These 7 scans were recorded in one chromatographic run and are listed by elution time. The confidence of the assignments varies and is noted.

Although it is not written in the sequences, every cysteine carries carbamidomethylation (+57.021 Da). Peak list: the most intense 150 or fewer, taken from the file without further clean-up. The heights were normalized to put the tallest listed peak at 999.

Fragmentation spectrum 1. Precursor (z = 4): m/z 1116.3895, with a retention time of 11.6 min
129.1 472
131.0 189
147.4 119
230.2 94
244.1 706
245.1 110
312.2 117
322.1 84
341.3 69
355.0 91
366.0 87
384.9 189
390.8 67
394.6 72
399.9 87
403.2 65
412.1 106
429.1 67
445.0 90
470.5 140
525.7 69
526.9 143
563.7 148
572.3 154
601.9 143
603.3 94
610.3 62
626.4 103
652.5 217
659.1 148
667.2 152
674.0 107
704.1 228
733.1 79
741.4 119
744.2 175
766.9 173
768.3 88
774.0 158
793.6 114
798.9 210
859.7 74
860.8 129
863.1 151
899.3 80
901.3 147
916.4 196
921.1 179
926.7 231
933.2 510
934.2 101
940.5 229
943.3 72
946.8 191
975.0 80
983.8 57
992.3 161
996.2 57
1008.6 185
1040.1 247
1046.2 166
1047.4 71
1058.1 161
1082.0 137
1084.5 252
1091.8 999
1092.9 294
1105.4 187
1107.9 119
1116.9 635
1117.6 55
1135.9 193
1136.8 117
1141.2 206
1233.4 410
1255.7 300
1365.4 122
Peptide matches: no peptide assigned
Neutral mass: 4461.529 Da

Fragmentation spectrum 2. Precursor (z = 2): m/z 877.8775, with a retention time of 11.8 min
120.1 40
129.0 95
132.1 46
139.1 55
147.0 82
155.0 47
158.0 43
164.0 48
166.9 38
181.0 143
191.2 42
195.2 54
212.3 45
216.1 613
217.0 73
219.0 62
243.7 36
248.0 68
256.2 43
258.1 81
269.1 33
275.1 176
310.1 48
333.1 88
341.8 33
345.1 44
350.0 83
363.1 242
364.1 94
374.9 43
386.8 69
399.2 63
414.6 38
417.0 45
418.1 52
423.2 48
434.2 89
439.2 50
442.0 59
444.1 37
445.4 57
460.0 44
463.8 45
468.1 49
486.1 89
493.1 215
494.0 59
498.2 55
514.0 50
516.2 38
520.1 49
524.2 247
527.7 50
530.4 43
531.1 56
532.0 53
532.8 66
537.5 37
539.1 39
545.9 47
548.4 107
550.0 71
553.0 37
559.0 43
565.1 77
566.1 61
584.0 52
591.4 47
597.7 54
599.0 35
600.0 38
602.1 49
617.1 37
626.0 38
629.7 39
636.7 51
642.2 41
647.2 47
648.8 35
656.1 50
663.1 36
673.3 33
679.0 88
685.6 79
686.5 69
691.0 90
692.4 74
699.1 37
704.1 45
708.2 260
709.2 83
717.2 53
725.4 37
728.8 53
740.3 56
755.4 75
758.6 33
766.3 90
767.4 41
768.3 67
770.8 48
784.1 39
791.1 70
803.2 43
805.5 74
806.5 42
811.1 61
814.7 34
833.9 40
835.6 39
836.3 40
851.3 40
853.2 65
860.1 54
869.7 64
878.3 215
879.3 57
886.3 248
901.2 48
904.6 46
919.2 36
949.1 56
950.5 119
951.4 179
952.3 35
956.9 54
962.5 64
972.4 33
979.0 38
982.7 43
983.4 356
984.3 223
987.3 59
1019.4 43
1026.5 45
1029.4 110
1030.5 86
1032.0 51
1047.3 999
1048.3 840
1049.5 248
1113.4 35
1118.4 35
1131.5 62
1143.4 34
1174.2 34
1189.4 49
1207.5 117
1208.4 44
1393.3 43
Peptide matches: {"SQFANCPPSSEQM(+15.99)QK": "very strong"}
Taxon: Drosophila melanogaster | Neutral mass: 1753.740 Da | Residues the ladder does not order: S1-Q2, P8-S9, E11-M13
Marked peaks:
147.0	y1
275.1	y2
679.0	y5
766.3	y6
950.5	y8
1047.3	y9
524.2	y9²⁺
1207.5	y10
216.1	b2
363.1	b3
434.2	b4
548.4	b5
708.2	b6
129.0	y1-H2O
258.1	y2-NH3
1029.4	y9-H2O
345.1	b3-H2O
417.0	b4-NH3
531.1	b5-NH3
972.4	b9-NH3
120.1	immonium F
709.2	b6 iso1
767.4	y6 iso1
1030.5	y9-H2O iso1
1048.3	y9 iso1
1208.4	y10 iso1

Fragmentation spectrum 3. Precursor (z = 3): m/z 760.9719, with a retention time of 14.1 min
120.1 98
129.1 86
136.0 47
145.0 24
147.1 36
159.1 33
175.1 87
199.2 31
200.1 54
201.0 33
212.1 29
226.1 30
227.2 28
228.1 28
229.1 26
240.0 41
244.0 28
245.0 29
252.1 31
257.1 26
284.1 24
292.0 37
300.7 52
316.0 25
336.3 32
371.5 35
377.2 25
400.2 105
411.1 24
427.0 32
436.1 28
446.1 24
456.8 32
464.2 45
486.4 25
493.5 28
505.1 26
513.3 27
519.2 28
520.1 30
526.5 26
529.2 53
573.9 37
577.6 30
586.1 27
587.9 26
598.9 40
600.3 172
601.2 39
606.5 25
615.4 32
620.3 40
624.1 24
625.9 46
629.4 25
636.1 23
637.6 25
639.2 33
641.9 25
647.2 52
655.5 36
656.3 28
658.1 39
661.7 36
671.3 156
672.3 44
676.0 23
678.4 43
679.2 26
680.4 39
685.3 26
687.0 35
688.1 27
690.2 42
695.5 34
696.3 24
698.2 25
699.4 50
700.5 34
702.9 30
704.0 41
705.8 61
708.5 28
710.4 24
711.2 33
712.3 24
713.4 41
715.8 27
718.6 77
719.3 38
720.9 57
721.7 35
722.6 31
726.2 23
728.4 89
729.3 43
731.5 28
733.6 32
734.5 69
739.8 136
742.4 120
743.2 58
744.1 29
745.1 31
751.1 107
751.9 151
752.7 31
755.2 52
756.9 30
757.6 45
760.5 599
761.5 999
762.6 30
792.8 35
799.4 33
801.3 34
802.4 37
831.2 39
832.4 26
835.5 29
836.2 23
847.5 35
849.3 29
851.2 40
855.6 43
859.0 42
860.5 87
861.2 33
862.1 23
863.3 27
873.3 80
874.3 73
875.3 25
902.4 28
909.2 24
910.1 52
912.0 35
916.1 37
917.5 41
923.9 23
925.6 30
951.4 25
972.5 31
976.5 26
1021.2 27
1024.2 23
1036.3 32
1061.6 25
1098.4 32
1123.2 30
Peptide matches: unassigned
Neutral mass: 2279.894 Da

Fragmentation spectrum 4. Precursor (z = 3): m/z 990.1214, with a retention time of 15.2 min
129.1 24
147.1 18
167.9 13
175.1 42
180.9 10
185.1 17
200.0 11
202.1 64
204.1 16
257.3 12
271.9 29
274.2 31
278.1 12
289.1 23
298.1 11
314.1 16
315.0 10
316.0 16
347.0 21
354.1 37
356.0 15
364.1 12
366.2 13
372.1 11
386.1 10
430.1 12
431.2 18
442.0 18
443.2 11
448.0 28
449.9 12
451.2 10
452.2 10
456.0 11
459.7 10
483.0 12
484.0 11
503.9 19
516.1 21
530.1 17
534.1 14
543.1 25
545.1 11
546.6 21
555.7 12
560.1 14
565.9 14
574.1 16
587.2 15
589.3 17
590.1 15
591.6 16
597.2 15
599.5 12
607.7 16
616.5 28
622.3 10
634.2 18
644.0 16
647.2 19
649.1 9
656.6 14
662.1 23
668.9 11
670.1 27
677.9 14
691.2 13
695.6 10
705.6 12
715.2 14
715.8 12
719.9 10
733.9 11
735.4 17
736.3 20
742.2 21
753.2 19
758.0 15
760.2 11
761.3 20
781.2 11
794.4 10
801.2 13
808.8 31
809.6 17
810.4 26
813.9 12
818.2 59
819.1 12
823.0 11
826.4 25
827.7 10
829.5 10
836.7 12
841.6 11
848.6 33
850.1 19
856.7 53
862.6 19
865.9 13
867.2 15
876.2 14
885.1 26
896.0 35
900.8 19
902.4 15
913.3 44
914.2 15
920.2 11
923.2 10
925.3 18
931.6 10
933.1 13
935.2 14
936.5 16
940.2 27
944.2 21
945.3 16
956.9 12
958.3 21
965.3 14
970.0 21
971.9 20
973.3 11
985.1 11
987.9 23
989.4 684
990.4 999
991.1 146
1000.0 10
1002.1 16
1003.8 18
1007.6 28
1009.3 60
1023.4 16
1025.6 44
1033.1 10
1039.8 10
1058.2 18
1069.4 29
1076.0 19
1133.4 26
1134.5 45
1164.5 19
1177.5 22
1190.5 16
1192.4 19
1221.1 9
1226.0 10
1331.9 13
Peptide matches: not identified
Neutral mass: 2967.342 Da

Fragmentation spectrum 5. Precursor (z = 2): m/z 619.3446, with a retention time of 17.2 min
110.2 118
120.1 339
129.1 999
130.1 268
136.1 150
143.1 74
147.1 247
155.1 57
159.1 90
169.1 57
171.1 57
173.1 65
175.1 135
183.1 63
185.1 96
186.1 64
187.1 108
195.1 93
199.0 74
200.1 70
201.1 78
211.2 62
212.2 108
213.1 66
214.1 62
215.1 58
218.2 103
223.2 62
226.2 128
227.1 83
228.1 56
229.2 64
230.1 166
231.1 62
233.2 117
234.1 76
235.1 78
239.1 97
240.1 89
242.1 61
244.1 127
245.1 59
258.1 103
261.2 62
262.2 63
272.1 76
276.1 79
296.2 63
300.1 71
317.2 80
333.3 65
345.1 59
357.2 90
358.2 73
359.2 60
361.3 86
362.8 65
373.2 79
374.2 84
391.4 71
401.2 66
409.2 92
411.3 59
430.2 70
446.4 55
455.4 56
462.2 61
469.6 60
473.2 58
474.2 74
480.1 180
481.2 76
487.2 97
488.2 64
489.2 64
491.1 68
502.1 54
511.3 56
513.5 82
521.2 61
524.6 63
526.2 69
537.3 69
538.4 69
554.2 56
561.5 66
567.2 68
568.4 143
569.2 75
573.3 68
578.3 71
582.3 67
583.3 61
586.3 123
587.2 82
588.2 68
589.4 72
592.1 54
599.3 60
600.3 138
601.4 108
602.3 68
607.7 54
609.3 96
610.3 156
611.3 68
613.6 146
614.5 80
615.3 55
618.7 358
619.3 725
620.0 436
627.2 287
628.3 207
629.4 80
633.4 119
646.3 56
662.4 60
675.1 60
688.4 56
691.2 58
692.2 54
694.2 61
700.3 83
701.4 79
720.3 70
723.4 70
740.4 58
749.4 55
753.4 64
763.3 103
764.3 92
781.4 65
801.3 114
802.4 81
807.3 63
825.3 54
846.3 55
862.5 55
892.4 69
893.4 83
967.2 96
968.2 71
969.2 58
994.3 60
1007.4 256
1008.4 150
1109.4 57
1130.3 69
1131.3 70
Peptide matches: not identified
Neutral mass: 1236.675 Da

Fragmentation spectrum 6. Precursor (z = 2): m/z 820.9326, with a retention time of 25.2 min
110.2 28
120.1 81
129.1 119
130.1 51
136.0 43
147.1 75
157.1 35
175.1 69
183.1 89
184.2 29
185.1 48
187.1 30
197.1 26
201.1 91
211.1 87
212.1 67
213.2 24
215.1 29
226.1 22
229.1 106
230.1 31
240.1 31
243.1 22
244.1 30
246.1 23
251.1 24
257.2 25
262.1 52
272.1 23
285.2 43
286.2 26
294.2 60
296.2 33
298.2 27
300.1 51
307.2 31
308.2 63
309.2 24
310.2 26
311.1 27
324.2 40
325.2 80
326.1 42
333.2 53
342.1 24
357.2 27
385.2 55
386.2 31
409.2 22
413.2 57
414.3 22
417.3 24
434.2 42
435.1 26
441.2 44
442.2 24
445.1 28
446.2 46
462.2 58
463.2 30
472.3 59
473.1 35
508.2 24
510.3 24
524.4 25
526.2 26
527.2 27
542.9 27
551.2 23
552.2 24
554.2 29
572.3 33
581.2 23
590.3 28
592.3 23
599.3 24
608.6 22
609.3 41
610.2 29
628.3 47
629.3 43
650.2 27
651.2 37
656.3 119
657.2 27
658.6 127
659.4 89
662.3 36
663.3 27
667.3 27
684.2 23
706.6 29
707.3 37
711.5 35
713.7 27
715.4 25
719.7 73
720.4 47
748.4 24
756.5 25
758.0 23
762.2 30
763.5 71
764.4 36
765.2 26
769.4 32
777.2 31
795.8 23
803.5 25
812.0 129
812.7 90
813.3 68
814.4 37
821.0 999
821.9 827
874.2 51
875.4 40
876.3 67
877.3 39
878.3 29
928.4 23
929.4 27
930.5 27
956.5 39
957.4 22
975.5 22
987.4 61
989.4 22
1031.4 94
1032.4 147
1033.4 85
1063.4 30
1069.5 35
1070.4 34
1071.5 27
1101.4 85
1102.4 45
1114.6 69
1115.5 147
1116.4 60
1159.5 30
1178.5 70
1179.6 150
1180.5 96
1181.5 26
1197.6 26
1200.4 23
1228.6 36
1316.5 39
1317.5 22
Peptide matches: {"EVITEITREEFFK": "moderate"}
Neutral mass: 1639.851 Da
Marked peaks:
147.1	y1
294.2	y2
441.2	y3
956.5	y7
1069.5	y8
229.1	b2
342.1	b3
572.3	b5
129.1	y1-H2O
211.1	b2-H2O
324.2	b3-H2O
554.2	b5-H2O
201.1	a2
812.0	precursor-H2O²⁺
120.1	immonium F
957.4	y7 iso1

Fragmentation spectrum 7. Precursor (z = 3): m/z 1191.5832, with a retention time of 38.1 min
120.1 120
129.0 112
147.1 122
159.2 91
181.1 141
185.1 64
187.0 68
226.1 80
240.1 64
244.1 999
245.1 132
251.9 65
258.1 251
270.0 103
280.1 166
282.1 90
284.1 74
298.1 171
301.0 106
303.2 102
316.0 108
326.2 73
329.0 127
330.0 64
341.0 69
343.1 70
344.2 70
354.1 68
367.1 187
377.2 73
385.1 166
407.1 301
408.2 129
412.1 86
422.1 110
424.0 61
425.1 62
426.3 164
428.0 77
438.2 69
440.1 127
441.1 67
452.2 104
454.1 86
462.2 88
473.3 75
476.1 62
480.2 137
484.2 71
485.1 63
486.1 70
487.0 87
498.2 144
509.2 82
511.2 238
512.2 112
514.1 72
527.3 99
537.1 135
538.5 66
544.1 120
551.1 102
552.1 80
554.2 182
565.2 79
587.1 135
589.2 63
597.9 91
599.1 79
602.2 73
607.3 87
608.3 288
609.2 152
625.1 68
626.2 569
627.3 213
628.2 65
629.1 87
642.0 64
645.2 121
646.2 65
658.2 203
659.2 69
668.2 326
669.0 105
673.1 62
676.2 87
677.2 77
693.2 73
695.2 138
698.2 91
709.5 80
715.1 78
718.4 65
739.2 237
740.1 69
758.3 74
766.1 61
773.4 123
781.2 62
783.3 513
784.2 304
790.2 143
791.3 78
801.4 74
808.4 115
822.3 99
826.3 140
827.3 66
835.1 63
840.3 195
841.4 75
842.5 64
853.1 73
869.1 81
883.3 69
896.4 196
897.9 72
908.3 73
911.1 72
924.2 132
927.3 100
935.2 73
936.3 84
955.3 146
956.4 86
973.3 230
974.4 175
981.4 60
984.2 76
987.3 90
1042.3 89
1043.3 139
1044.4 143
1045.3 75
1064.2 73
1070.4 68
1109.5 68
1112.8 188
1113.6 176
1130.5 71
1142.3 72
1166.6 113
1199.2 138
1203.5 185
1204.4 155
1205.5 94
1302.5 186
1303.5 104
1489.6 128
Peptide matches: no reliable match
Neutral mass: 3571.728 Da

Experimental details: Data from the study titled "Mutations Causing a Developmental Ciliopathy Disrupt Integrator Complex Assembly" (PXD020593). Species in the dataset: Drosophila melanogaster and Homo sapiens. The study identifies INTS13 germline variants in families with an oral-facial-digital ciliopathy and tests how they affect Integrator complex assembly. These runs are affinity pull-downs from nuclear extracts of S2 cells expressing tagged wild-type INTS13, the two patient-derived INTS13 variants, or INTS15, compared with control pull-downs, to identify co-purifying Integrator subunits. Conditions of this sample: strain: S2. Digest: trypsin. Which instrument? Orbitrap Fusion. Expect fragment mass errors of up to 0.5 m/z.